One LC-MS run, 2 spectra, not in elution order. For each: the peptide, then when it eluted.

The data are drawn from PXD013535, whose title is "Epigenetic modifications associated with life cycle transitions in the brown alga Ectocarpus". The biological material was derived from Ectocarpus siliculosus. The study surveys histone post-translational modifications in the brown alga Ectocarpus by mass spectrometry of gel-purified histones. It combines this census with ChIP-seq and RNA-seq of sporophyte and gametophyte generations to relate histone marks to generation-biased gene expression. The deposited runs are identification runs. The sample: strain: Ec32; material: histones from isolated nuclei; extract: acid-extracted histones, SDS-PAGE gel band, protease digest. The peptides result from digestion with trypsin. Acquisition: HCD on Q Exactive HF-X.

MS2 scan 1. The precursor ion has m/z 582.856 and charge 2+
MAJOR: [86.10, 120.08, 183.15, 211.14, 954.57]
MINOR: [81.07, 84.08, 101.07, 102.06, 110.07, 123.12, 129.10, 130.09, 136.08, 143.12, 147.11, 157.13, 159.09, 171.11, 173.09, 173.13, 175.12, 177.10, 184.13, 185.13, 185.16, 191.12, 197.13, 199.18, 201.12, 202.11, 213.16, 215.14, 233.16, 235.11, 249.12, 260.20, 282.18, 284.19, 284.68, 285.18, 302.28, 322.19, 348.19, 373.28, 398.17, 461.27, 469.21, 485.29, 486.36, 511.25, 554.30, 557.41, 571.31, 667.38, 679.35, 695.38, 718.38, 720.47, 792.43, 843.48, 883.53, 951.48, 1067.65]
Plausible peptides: {"PIAYYALLLK": "secure"}
Fragment matches: y(1) 147.11; y(2) 260.20; y(3) 373.28; y(4) 486.36; y(5) 557.41; y(6) 720.47; y(7) 883.53; y(8) 954.57; y(9) 1067.65; b(2) 211.14; b(3) 282.18; b(6) 679.35; b(7) 792.43; y(1)-18 129.10; y(1)-17 130.09; a(2) 183.15; internal-IA-28 157.13; internal-IA 185.13; internal-AY 235.11; internal-IAY 348.19; internal-AYY 398.17; internal-YALL 461.27; internal-AYYA 469.21; internal-IAYY 511.25; imm K-17 84.08; imm L/I 86.10; imm Y 136.08
Recorded at 78.4 min

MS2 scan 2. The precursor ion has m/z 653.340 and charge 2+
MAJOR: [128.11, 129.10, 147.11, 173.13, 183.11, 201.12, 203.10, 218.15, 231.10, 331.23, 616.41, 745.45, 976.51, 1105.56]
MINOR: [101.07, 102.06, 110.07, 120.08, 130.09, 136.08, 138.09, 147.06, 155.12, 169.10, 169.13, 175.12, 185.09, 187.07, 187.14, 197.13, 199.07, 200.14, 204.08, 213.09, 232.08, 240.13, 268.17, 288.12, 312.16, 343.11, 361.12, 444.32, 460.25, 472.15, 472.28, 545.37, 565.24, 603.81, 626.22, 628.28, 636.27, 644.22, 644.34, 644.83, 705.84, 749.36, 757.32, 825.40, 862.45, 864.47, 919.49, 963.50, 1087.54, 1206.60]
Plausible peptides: {"VTEGC(pam)EATILAK": "probable"}
Fragment matches: y(1) 147.11; y(2) 218.15; y(3) 331.23; y(4) 444.32; y(5) 545.37; y(6) 616.41; y(7) 745.45; y(8) 919.49; y(8)^2 460.25; y(9) 976.51; y(10) 1105.56; y(11) 1206.60; y(11)^2 603.81; b(2) 201.12; y(1)-18 129.10; y(1)-17 130.09; y(2)-18 200.14; y(10)-18 1087.54; b(2)-18 183.11; b(3)-18 312.16; a(2) 173.13; parent-18^2 644.34; parent-17^2 644.83; internal-EG 187.07; internal-TE-28 203.10; internal-GC(pam)-28 204.08; internal-TE-18 213.09; internal-TE 231.10; internal-GC(pam) 232.08; internal-TEG 288.12; internal-EGC(pam)-18 343.11; internal-EGC(pam) 361.12; imm E 102.06
Recorded at 42.4 min